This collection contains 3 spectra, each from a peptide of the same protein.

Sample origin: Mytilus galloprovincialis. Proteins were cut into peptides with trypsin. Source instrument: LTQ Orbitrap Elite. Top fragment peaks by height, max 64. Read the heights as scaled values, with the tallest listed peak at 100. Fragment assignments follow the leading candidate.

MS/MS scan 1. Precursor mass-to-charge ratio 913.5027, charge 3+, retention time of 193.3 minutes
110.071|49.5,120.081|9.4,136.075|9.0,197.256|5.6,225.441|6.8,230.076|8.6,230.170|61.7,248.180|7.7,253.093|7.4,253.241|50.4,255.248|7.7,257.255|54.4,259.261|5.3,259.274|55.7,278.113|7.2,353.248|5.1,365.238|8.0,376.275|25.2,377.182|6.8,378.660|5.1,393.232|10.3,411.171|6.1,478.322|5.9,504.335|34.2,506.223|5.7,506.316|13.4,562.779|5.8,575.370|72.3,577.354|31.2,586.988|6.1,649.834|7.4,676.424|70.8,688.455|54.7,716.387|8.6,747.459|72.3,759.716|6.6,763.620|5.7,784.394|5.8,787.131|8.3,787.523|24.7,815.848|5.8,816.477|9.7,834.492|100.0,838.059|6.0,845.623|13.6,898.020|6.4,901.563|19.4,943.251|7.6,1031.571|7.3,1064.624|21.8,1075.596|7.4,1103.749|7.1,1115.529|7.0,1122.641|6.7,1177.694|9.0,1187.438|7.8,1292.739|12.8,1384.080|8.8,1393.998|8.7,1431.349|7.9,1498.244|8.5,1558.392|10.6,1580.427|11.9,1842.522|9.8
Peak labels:
imm. H: 110.07
imm. F: 120.08
imm. Y: 136.08
int(DN): 230.08
intact tag: 230.17
int(HD): 253.09
int(YN): 278.11
a1: 365.24
y1: 376.28
int(YNV): 377.18
b1: 393.23
a2: 478.32
y2: 504.34
int(DIYN): 506.22
b2: 506.32
y3: 575.37
b3: 577.35
b4: 676.42
y4: 688.46
b5: 747.46
y5: 787.52
b6-H2O: 816.48
b6: 834.49
y6: 901.56
y7: 1064.62
y9: 1292.74
Candidate sequences:
1) (tmt)-YLAVASHDNFVDIYNVIAQK(tmt) (prob. 99%)

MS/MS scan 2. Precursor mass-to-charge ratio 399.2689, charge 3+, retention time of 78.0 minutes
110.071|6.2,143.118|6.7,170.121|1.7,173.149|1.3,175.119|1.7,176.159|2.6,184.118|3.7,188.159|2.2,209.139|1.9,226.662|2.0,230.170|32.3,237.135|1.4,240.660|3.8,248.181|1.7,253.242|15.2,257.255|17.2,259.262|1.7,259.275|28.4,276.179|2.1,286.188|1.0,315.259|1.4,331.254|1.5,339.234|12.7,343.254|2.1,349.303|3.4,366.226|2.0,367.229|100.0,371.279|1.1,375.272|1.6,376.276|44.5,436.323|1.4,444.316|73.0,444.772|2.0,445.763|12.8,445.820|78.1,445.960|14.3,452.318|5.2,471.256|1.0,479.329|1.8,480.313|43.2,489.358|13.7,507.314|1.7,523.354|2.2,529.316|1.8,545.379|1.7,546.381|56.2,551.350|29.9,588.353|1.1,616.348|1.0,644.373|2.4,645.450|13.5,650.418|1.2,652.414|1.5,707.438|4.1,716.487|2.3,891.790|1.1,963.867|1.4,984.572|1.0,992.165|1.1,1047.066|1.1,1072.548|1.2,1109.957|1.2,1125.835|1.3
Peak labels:
imm. H: 110.07
b1 2+: 184.12
intact tag: 230.17
b2 2+: 240.66
b3 2+: 276.18
a1: 339.23
b1: 367.23
y1: 376.28
a2: 452.32
b2: 480.31
y2: 489.36
a3: 523.35
y3: 546.38
b3: 551.35
y4: 645.45
b4: 650.42
b5: 707.44
y5: 716.49
Candidate sequences:
1) (tmt)-HLAVGLK(tmt) (prob. 99%)

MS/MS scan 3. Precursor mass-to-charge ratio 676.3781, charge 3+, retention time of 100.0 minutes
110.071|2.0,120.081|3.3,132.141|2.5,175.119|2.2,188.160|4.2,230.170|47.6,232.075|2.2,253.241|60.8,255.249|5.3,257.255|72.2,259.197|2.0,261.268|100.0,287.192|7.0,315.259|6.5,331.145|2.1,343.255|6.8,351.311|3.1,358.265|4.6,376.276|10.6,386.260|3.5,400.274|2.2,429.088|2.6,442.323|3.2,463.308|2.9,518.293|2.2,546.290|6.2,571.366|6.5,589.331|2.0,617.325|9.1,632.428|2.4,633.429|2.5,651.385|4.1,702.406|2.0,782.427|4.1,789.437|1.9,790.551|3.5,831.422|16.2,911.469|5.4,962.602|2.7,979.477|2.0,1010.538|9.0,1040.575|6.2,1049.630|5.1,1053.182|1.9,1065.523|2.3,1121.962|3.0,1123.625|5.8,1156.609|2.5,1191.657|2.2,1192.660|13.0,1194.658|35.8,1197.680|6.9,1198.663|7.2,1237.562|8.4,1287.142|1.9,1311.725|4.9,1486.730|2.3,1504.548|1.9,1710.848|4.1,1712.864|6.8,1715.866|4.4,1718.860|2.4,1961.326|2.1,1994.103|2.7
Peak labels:
imm. F: 120.08
intact tag: 230.17
a1: 259.20
b1: 287.19
a2: 358.27
y1: 376.28
b2: 386.26
a3: 518.29
b3: 546.29
a4: 589.33
b4: 617.33
y3: 790.55
b6: 831.42
y5: 962.60
y6: 1049.63
b8: 1065.52
b10: 1237.56
y8: 1311.73
Candidate sequences:
1) (tmt)-GVC(cam)AVDFSGDGK(tmt)K(tmt) (prob. 99%)

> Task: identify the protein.
Echinoderm microtubule-associated protein-like 6 (MGAL_10B049191, A0A8B6BJR3).